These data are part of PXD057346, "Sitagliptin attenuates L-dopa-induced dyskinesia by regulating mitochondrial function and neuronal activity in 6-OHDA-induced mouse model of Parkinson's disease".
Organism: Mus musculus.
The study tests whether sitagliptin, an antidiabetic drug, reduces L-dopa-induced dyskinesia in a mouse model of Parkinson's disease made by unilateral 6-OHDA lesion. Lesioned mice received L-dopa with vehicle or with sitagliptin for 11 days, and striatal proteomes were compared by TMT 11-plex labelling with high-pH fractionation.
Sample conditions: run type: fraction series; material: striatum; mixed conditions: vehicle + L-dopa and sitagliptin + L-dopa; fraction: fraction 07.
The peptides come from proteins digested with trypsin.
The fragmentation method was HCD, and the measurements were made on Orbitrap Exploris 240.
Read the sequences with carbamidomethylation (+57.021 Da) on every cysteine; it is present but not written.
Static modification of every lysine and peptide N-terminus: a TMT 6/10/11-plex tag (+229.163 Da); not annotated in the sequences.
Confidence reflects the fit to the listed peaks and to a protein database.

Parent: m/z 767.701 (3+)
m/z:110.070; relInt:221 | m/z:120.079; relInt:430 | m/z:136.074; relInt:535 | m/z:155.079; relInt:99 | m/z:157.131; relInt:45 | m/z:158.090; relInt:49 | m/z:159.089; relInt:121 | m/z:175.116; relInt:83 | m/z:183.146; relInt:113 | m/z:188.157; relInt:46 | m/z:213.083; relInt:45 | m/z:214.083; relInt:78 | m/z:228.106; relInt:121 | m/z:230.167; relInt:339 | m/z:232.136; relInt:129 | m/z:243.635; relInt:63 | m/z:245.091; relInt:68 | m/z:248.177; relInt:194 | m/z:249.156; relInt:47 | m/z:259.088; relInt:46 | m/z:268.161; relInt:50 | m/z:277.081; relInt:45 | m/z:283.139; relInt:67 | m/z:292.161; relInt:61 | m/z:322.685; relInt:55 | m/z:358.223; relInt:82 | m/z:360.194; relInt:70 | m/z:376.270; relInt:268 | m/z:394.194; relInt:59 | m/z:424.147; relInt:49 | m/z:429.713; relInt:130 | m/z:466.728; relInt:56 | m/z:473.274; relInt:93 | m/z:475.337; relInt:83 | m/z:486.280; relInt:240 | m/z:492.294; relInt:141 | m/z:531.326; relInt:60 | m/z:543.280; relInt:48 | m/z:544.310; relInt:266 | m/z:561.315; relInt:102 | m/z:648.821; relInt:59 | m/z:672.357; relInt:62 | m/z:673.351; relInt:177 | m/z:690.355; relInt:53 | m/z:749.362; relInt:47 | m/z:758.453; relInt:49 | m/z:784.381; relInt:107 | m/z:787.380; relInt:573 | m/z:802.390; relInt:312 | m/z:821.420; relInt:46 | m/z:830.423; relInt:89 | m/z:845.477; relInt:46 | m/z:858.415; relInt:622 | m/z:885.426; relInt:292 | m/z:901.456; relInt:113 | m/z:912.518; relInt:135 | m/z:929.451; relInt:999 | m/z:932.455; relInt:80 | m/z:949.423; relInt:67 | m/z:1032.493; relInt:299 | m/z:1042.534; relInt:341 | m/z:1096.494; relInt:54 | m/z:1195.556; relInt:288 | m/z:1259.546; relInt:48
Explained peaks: 175.116 = y1+, 232.136 = y2+, 360.194 = y3+, 473.274 = y4+, 544.310 = y5+, 673.351 = y6+, 802.390 = y7+, 949.423 = y8+, 1096.494 = y9+, 1259.546 = y10+, 358.223 = b1+, 486.280 = b2+, 672.357 = b3+, 787.380 = b4+, 858.415 = b5+, 929.451 = b6+, 1042.534 = b7+, 158.090 = y1-NH3+, 784.381 = y7-H2O+, 885.426 = y8-CH4SO+, 1032.493 = y9-CH4SO+, 1195.556 = y10-CH4SO+, 830.423 = a5+, 901.456 = a6+, 259.088 = internal-EE, 277.081 = internal-M(ox)E, 424.147 = internal-FM(ox)E, 120.079 = imm F, 136.074 = imm Y, 159.089 = imm W, 230.167 = cleaved tag
Possible sequences:
  QQWDAAIYFM(ox)EEALQGR 99%
PTMs: oxidation on M10; Chemical formula: C100[13C]4H154N25[15N]O31S; Calculated mass: 2300.1099 Da; Intensity explained: 71%; Bond coverage: 16 of 16; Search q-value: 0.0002; Neutral mass: 2300.081 Da; Order taken from the database: none